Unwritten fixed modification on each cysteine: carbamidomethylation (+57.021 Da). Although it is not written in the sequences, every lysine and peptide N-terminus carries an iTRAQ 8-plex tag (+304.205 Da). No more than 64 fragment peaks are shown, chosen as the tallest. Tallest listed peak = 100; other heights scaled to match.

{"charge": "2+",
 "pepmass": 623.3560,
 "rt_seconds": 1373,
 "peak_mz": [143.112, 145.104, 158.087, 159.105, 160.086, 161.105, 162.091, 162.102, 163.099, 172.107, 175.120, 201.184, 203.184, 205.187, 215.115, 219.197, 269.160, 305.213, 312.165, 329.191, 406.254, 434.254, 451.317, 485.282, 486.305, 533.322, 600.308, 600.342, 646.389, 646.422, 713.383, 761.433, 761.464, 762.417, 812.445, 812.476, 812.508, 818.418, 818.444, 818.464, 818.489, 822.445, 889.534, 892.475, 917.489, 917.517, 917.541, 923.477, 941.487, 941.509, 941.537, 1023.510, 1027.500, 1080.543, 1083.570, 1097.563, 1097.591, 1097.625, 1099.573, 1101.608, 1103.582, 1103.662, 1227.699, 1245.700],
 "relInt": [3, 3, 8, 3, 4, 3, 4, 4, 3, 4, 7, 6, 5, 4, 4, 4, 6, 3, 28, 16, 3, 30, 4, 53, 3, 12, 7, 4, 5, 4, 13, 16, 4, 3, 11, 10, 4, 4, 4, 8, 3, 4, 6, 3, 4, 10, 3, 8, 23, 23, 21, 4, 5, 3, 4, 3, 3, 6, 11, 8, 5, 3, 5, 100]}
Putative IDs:
1. EVIDGVPGR 0.99
PTMs: only the fixed ones | Share of listed intensity explained: 54% | Backbone bonds with an ion: 7 of 8 | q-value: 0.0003 | From protein: Myomesin 1 (MYOM1, A0ABI7WGJ8) | Position in protein: 983-991 | Residues the ladder does not order: P7-G8
What each peak is: y1 at 175.120, y2-NH3 at 215.115, intact tag at 305.213, y3-NH3 at 312.165, y3 at 329.191, a1 at 406.254, b1 at 434.254, y5 at 485.282, b2 at 533.322, y6 at 600.308, y7 at 713.383, b4 at 761.433, y8 at 812.476, b5 at 818.464, b6 at 917.517, precursor at 1245.700

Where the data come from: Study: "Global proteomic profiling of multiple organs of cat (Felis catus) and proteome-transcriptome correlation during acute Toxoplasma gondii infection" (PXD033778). Sampled organism(s): Felis catus. Experimental condition: time: 7 days post-infection. Enzyme used for proteolysis: trypsin. Mass spectrometer used: TripleTOF 5600.